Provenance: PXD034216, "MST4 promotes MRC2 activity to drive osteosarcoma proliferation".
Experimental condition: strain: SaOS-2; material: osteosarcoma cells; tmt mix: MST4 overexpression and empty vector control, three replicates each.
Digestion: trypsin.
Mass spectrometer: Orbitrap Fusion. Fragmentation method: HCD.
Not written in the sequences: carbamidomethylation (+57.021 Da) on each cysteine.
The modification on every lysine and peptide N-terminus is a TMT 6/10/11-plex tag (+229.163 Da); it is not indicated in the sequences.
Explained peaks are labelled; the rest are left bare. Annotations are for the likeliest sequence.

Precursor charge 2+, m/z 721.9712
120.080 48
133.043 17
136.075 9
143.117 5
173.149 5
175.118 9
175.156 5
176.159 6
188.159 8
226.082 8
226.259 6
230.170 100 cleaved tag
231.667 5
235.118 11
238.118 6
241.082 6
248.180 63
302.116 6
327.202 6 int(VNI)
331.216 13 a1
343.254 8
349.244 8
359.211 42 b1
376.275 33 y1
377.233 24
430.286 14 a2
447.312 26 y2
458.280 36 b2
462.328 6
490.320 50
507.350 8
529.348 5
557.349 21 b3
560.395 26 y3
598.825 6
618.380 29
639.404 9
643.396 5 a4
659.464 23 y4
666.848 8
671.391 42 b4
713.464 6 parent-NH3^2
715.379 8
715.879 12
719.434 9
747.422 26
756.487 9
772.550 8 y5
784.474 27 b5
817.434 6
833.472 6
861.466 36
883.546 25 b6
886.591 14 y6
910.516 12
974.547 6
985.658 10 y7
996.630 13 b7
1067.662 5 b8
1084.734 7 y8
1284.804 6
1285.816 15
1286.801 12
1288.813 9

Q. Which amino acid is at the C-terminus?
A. Lysine, K.

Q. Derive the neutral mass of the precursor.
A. 1441.928 Da, found by subtracting 1.00728 from the m/z and multiplying the difference by 2.

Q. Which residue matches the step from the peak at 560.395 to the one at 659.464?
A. The residue matching the gap of 99.069 is valine (V), residue mass 99.068.

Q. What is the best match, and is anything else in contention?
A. EVVNIVLAK [99%]